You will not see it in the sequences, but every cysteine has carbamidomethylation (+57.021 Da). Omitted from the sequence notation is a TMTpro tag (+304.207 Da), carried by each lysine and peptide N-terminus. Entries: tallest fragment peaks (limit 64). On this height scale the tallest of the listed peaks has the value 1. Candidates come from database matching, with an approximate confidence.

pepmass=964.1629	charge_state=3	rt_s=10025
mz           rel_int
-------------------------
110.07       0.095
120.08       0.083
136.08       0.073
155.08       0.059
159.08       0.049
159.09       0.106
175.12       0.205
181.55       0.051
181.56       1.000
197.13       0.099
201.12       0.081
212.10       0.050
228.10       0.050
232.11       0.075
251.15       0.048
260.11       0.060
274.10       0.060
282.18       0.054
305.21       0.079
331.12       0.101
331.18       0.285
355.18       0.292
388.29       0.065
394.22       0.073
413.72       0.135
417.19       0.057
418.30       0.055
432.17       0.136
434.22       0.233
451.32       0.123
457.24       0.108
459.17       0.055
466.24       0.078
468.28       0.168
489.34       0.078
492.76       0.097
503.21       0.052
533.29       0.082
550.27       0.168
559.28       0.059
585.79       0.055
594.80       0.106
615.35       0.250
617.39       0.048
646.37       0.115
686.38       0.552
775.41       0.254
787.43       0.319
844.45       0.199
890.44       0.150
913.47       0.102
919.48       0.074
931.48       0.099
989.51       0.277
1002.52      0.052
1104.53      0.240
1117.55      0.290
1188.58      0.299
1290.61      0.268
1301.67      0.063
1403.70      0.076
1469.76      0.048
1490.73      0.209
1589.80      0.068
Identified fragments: 175.12 y1, 434.22 y3, 533.29 y4, 646.37 y5, 775.41 y6, 890.44 y7, 989.51 y8, 1104.53 y9, 1290.61 y10, 1403.70 y11, 1490.73 y12, 1589.80 y13, 468.28 b1, 615.35 b2, 686.38 b3, 787.43 b4, 844.45 b5, 931.48 b6, 1002.52 b7, 1117.55 b8, 1188.58 b9, 1301.67 b10, 417.19 y3-NH3, 913.47 b6-H2O, 1469.76 b12-H2O, 159.08 TG internal, 201.12 SL internal, 232.11 VC-CO internal, 260.11 VC internal, 274.10 SAD internal, 331.12 GSAD internal, 459.17 DVDE internal, 120.08 imm. F, 136.08 imm. Y, 159.09 imm. W, 305.21 tag ion
Possible peptides:
* YFATGSADALVSLWDVDELVCVR (confident)
Mods: only the fixed ones | Formula: C124[13C]7H201N29[15N]2O40S | Calculated monoisotopic mass: 2889.4543 Da | Precursor mass error: +4.3 ppm | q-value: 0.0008 | Organism: Homo sapiens

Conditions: Sample source (organism): Homo sapiens. Digest: trypsin. Note that the data were acquired on Orbitrap Eclipse with HCD fragmentation.